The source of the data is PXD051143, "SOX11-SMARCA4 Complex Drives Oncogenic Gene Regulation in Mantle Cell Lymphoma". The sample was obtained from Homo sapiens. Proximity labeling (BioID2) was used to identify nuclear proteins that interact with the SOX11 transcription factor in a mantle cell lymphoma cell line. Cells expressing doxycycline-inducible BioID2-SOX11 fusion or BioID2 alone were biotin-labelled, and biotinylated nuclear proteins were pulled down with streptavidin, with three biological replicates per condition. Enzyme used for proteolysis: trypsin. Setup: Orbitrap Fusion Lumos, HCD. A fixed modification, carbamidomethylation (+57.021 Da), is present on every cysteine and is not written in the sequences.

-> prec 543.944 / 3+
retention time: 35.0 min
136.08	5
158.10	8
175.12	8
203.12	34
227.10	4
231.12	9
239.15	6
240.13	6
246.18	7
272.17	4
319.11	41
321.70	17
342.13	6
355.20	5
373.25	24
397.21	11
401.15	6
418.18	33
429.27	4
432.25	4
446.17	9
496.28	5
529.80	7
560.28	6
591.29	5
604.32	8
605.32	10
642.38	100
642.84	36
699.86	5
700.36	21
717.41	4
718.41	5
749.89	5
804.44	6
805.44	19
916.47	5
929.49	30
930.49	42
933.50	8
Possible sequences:
1. IEAEEKAAAQERER	0.60
2. MVDPEKPQLGMIDR with an M+1 precursor	0.15
More than one peptide fits the precursor and some of the fragments.
Neutral mass: 1628.810 Da
Assigned peaks (top candidate):
136.08	5 none
158.10	8 none
175.12	8 y1+
203.12	34 none
227.10	4 none
231.12	9 none
239.15	6 none
240.13	6 none
246.18	7 none
272.17	4 none
319.11	41 none
321.70	17 none
342.13	6 none
355.20	5 none
373.25	24 none
397.21	11 none
401.15	6 none
418.18	33 none
429.27	4 none
432.25	4 none
446.17	9 none
496.28	5 none
529.80	7 y9++
560.28	6 none
591.29	5 none
604.32	8 none
605.32	10 none
642.38	100 none
642.84	36 none
699.86	5 none
700.36	21 b6+
717.41	4 none
718.41	5 none
749.89	5 none
804.44	6 none
805.44	19 none
916.47	5 none
929.49	30 none
930.49	42 y8+
933.50	8 none